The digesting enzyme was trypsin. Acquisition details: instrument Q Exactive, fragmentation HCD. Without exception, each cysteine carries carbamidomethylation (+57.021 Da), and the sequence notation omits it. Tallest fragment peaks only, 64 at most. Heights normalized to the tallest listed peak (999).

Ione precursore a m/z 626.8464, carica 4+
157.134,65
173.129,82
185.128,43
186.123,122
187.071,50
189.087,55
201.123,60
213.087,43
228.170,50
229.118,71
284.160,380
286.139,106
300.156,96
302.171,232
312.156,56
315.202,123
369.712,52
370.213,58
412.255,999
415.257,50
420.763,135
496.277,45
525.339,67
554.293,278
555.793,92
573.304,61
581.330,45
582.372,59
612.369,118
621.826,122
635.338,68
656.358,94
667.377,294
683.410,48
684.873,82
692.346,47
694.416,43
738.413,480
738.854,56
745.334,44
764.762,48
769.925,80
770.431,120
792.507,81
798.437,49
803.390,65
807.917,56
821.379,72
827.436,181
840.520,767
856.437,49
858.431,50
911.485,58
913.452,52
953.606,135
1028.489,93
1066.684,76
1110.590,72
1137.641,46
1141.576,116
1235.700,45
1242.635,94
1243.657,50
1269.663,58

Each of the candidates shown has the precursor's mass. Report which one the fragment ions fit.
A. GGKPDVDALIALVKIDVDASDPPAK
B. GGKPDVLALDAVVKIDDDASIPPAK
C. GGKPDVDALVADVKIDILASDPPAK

B, sequence GGKPDVLALDAVVKIDDDASIPPAK.

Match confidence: high, 99%
Assigned peaks: 157.134 [internal-LA-CO] | 185.128 [internal-LA] | 186.123 [internal-GK] | 187.071 [internal-DA] | 201.123 [y2-NH3] | 213.087 [internal-PD] | 228.170 [internal-VK] | 229.118 [internal-LD] | 286.139 [internal-DAV] | 300.156 [internal-ALD] | 312.156 [internal-PDV] | 315.202 [y3] | 369.712 [b8 2+] | 412.255 [y4] | 496.277 [internal-PDVLA] | 525.339 [y5] | 554.293 [b6] | 612.369 [y6] | 635.338 [y12 2+] | 667.377 [b7] | 683.410 [y7] | 684.873 [y13 2+] | 738.413 [b8] | 769.925 [y15 2+] | 770.431 [y15 2+ M+1] | 798.437 [y8] | 827.436 [y16 2+] | 911.485 [b18 2+] | 913.452 [y9] | 1028.489 [y10] | 1141.576 [y11] | 1235.700 [b13] | 1269.663 [y12]